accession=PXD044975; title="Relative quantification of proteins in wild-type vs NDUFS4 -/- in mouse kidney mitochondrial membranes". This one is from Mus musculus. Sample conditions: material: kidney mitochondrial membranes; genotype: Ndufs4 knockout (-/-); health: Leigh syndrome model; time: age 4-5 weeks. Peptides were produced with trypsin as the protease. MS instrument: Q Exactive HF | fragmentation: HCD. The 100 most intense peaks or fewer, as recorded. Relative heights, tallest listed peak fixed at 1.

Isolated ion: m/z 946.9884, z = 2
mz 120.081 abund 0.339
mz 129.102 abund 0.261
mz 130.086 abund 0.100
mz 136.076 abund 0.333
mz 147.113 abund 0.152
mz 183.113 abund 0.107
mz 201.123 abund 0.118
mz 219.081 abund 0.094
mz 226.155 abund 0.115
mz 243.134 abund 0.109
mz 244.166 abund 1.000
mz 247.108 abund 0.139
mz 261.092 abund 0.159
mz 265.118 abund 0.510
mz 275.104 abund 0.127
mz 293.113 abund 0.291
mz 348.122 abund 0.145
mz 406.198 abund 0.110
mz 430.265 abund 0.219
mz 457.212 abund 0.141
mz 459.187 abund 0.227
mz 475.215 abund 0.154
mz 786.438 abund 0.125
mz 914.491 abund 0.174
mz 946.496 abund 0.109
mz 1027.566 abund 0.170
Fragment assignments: 147.113 -> y1+ +K; 244.166 -> y2+ +P; 430.265 -> y4+ +SV; 786.438 -> y8+; 914.491 -> y9+ +Q; 1027.566 -> y10+ +L; 293.113 -> b2+ +EY; 406.198 -> b3+ +L; 129.102 -> y1-H2O+; 130.086 -> y1-NH3+; 226.155 -> y2-H2O+; 275.104 -> b2-H2O+; 475.215 -> b4-H2O+; 265.118 -> a2+; 183.113 -> int. LS-H2O; 201.123 -> int. LS; 219.081 -> int. SM; 243.134 -> int. EL; 261.092 -> int. ME; 348.122 -> int. SME; 136.076 -> imm(Y)
Peptide matches:
* EYLSMELLQEAGVSVPK (firm, 99%)
Chemical formula: C84H137N19O28S | Precursor mass error: +1.1 ppm | Intensity explained: 83% | Bond coverage: 8 of 16 | Protein match: Succinate--CoA ligase [ADP-forming] subunit beta, mitochondrial (Sucla2, Q9Z2I9) | Residues: 57-73 | Organism: Mus musculus | Observed mass: 1891.962 Da | Cleavage: one end was not made by the enzyme | Stretches of unproven order: E1-Y2, S4-L7, E10-V13, S14-V15